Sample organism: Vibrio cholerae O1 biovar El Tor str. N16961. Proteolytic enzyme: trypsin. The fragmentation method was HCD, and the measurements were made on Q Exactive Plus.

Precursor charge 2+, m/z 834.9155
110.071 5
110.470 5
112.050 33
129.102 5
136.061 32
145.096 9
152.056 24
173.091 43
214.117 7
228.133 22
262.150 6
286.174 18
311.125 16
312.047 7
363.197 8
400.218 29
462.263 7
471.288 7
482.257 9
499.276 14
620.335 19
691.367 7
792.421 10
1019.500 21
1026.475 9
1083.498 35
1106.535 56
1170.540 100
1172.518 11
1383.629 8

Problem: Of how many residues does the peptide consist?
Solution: A total of 17 residues.

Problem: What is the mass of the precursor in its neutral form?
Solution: Take the m/z, subtract 1.00728, multiply what remains by 2, and you get 1667.816 Da.

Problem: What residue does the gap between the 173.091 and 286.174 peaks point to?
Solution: The separation is 113.083, consistent with leucine or isoleucine (L/I) at residue mass 113.084.

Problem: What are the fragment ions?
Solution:
m/z 262.150: y2 +SR
m/z 363.197: y3 +T
m/z 462.263: y4 +V
m/z 620.335: y6 +GT
m/z 691.367: y7 +A
m/z 792.421: y8 +T
m/z 1026.475: y10 +SM[+15.9949]
m/z 1083.498: y11 +G
m/z 1170.540: y12 +S
m/z 1383.629: y14 +NV
m/z 173.091: b2 +TA
m/z 286.174: b3 +L
m/z 400.218: b4 +N
m/z 499.276: b5 +V
m/z 1019.500: y11-CH4SO
m/z 1106.535: y12-CH4SO
m/z 482.257: b5-NH3
m/z 145.096: a2
m/z 471.288: a5
m/z 214.117: int(NV)
m/z 228.133: int(LN)

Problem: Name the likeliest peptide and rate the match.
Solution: TALNVSGSM[+15.9949]TAGTVTSR
Estimated confidence: firm, 99%
Other contenders: none

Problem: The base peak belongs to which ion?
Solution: The peak at m/z 1170.540 is y12: the last 12 residues (SGSMTAGTVTSR), charge 1+.

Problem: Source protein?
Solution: Sodium/dicarboxylate symporter (VC_1235, Q9KSM1), residues 439 to 455.

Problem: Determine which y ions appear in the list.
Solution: y2, y3, y4, y6, y7, y8, y10, y11, y12 and y14.

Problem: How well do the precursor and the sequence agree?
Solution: m/z calculated: 834.9147. Resulting error: +1.0 ppm.